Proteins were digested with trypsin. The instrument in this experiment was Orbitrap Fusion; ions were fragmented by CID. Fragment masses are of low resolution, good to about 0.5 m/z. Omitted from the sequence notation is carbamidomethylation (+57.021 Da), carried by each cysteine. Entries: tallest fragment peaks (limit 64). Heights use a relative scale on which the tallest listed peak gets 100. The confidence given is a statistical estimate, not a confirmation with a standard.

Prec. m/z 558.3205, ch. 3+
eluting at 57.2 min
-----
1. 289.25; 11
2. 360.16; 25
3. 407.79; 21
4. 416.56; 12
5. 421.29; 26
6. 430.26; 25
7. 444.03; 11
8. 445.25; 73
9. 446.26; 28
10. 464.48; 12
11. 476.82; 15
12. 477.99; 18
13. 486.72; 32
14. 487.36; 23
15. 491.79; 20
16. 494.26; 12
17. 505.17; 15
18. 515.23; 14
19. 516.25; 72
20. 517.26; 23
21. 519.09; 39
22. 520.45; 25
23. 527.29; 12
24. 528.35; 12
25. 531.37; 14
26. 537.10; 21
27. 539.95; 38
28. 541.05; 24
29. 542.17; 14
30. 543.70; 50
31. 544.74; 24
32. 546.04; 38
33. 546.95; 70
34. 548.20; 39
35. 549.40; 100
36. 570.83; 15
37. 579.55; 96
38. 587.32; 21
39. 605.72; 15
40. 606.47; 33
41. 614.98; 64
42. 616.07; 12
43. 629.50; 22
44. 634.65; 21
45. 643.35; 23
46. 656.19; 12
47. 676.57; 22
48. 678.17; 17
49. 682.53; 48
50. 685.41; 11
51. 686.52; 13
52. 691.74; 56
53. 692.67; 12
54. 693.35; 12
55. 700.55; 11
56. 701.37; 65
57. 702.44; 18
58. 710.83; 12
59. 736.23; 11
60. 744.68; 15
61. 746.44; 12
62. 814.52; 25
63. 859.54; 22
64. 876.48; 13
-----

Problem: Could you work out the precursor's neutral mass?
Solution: Multiplying (m/z − 1.00728) by 3 gives a neutral mass of 1671.940 Da.

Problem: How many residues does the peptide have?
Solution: It contains 16 residues.

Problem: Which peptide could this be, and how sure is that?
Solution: RFGGLNTLINAAGVNR
Est. probability: 0.99

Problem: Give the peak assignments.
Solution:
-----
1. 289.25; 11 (y2)
2. 360.16; 25 (unassigned)
3. 407.79; 21 (y8^2+)
4. 416.56; 12 (unassigned)
5. 421.29; 26 (unassigned)
6. 430.26; 25 (b8^2+)
7. 444.03; 11 (unassigned)
8. 445.25; 73 (y4)
9. 446.26; 28 (y4 isotope)
10. 464.48; 12 (y9^2+)
11. 476.82; 15 (unassigned)
12. 477.99; 18 (unassigned)
13. 486.72; 32 (b9^2+)
14. 487.36; 23 (unassigned)
15. 491.79; 20 (unassigned)
16. 494.26; 12 (unassigned)
17. 505.17; 15 (unassigned)
18. 515.23; 14 (unassigned)
19. 516.25; 72 (y5)
20. 517.26; 23 (y5 isotope)
21. 519.09; 39 (unassigned)
22. 520.45; 25 (unassigned)
23. 527.29; 12 (unassigned)
24. 528.35; 12 (unassigned)
25. 531.37; 14 (b5)
26. 537.10; 21 (unassigned)
27. 539.95; 38 (unassigned)
28. 541.05; 24 (unassigned)
29. 542.17; 14 (unassigned)
30. 543.70; 50 (b10^2+)
31. 544.74; 24 (unassigned)
32. 546.04; 38 (unassigned)
33. 546.95; 70 (unassigned)
34. 548.20; 39 (unassigned)
35. 549.40; 100 (unassigned)
36. 570.83; 15 (unassigned)
37. 579.55; 96 (b11^2+)
38. 587.32; 21 (y6)
39. 605.72; 15 (unassigned)
40. 606.47; 33 (unassigned)
41. 614.98; 64 (b12^2+)
42. 616.07; 12 (unassigned)
43. 629.50; 22 (unassigned)
44. 634.65; 21 (unassigned)
45. 643.35; 23 (b13^2+)
46. 656.19; 12 (unassigned)
47. 676.57; 22 (unassigned)
48. 678.17; 17 (unassigned)
49. 682.53; 48 (unassigned)
50. 685.41; 11 (y14^2+)
51. 686.52; 13 (unassigned)
52. 691.74; 56 (unassigned)
53. 692.67; 12 (unassigned)
54. 693.35; 12 (unassigned)
55. 700.55; 11 (unassigned)
56. 701.37; 65 (y7)
57. 702.44; 18 (y7 isotope)
58. 710.83; 12 (unassigned)
59. 736.23; 11 (unassigned)
60. 744.68; 15 (unassigned)
61. 746.44; 12 (b7)
62. 814.52; 25 (y8)
63. 859.54; 22 (b8)
64. 876.48; 13 (unassigned)
-----

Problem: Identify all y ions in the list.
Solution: y2, y4, y5, y6, y7, y8, y9 and y14.